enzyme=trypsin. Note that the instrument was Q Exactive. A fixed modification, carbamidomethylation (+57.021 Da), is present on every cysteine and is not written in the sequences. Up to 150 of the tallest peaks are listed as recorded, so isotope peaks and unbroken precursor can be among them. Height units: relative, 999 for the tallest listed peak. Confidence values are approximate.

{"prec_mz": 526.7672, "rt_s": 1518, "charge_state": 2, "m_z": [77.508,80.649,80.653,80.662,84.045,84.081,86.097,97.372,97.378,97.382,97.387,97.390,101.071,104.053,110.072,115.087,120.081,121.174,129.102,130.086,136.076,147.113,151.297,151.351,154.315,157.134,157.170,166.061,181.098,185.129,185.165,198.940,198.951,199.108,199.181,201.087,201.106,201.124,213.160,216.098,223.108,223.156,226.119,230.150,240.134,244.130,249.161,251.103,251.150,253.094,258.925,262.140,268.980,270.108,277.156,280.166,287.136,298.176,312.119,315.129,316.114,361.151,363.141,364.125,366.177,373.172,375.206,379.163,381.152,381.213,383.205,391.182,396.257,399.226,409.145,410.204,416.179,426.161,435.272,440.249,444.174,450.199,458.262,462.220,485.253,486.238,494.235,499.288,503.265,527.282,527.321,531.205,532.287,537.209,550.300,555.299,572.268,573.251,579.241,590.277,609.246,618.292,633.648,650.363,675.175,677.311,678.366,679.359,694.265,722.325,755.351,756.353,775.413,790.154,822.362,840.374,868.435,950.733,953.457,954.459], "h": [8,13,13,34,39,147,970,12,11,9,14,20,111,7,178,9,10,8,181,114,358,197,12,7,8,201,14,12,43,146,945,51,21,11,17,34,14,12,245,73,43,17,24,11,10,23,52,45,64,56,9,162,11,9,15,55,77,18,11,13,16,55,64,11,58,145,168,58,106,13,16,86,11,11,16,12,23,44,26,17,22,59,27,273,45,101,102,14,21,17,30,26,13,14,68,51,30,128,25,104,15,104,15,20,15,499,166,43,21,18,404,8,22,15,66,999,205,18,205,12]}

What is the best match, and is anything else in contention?
1) VLYSQAEDK | confident, 99%

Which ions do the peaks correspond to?
| m/z | ion |
|---|---|
| 84.05 | Imm-E-H2O |
| 84.08 | Imm-K-NH3 |
| 86.10 | Imm-L/I |
| 101.07 | Imm-Q |
| 129.10 | y1-H2O |
| 130.09 | y1-NH3 |
| 136.08 | Imm-Y |
| 147.11 | y1 |
| 185.17 | a2 |
| 201.09 | internal AE |
| 213.16 | b2 |
| 216.10 | internal SQ |
| 223.11 | internal YS-CO |
| 244.13 | y2-H2O |
| 249.16 | internal LY-CO |
| 251.10 | internal YS |
| 262.14 | y2 |
| 277.16 | internal LY |
| 287.14 | internal SQA |
| 316.11 | internal AED |
| 361.15 | internal YSQ-H2O |
| 373.17 | y3-H2O |
| 379.16 | internal YSQ |
| 391.18 | y3 |
| 416.18 | internal SQAE |
| 444.17 | internal QAED |
| 450.20 | internal YSQA |
| 462.22 | y4 |
| 572.27 | y5-H2O |
| 573.25 | y5-NH3 |
| 590.28 | y5 |
| 677.31 | y6 |
| 822.36 | y7-H2O |
| 840.37 | y7 |
| 953.46 | y8 |
| 954.46 | y8+i |
Further peaks fit a co-eluting peptide: ALLHDQPMK (2+), giving b2 185.13, y3 375.21, b4 435.27, y4 503.27, b5 550.30, y5 618.29, y6 755.35, b7 775.41, y7 868.44